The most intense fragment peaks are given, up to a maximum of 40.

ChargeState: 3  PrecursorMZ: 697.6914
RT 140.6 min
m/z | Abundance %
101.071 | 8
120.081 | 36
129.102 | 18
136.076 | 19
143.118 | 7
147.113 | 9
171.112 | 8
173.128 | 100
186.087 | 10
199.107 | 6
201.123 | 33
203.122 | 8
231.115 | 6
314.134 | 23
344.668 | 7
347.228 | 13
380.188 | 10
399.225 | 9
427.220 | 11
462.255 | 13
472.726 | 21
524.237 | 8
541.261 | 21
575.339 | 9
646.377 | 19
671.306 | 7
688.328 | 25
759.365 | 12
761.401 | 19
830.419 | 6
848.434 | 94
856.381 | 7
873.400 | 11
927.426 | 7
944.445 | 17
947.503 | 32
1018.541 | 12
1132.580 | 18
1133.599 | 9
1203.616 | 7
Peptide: TVPTDINFANAVSDALDSLK
Estimated confidence: secure, 99%
Alternative assignments: nothing close
PTMs: none; Mass error: -0.4 ppm; Bonds covered: 13 of 19; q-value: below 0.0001; Taxon: Mus musculus; Observed mass: 2090.052 Da
Fragment matches:
| m/z | ion |
|---|---|
| 120.081 | imm(F) |
| 129.102 | y1-H2O |
| 143.118 | int. AV-CO |
| 147.113 | y1 |
| 171.112 | int. AV |
| 173.128 | a2 |
| 186.087 | int. AN |
| 199.107 | int. PT |
| 201.123 | b2 |
| 314.134 | int. PTD |
| 347.228 | y3 |
| 399.225 | b4 |
| 427.220 | int. PTDI |
| 462.255 | y4 |
| 541.261 | int. PTDIN |
| 575.339 | y5 |
| 646.377 | y6 |
| 688.328 | int. PTDINF |
| 761.401 | y7 |
| 830.419 | y8-H2O |
| 848.434 | y8 |
| 947.503 | y9 |
| 1018.541 | y10 |
| 1132.580 | y11 |
| 1203.616 | y12 |

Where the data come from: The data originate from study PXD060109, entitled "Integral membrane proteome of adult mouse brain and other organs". The analysed material came from Mus musculus. Recorded for this sample: genotype: wild type; material: kidney; extract: integral membrane fraction (carbonate-extracted); time: adult. Proteolysis was carried out with trypsin.